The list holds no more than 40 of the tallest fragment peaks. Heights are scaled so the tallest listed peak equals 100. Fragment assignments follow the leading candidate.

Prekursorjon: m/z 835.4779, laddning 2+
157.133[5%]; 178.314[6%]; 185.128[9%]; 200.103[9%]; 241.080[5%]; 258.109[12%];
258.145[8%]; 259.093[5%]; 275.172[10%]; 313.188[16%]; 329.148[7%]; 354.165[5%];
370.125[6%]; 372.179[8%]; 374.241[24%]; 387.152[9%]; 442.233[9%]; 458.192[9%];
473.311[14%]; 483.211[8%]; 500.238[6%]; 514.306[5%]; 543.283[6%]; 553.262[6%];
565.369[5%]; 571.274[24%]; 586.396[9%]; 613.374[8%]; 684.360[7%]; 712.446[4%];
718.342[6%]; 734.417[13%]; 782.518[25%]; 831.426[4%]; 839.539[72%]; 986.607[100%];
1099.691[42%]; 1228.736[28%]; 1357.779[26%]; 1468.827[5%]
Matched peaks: 275.172 y2 +QK; 374.241 y3 +V; 473.311 y4 +V; 586.396 y5 +L; 782.518 y7 +PV; 839.539 y8 +G; 986.607 y9 +F; 1099.691 y10 +I; 1228.736 y11 +E; 1357.779 y12 +E; 185.128 b2 +IA; 313.188 b3 +Q; 442.233 b4 +E; 571.274 b5 +E; 684.360 b6 +I; 831.426 b7 +F; 258.145 y2-NH3; 734.417 y13-H2O++; 553.262 b5-H2O; 157.133 a2; 543.283 a5; 200.103 internal AQ; 258.109 internal QE; 259.093 internal EE; 329.148 internal AQE; 354.165 internal EEI-H2O; 372.179 internal EEI; 387.152 internal QEE; 458.192 internal AQEE; 500.238 internal QEEI
Call: IAQEEIFGPVLVVQK (prob. 0.99)
Modifications: none
Formula: C78H128N18O22
Error: -2.3 ppm
Backbone bonds with an ion: 11 of 14
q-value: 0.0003
Neutral mass: 1668.941 Da

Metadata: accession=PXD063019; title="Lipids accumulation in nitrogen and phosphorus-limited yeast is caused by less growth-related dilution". Species in the dataset: Yarrowia lipolytica and Rhodotorula toruloides. Conditions of this sample: strain: IFO0880; material: cells; method: label-free data-dependent acquisition, Orbitrap Fusion Lumos. Digestion protease: trypsin. Precursor fragmentation: HCD.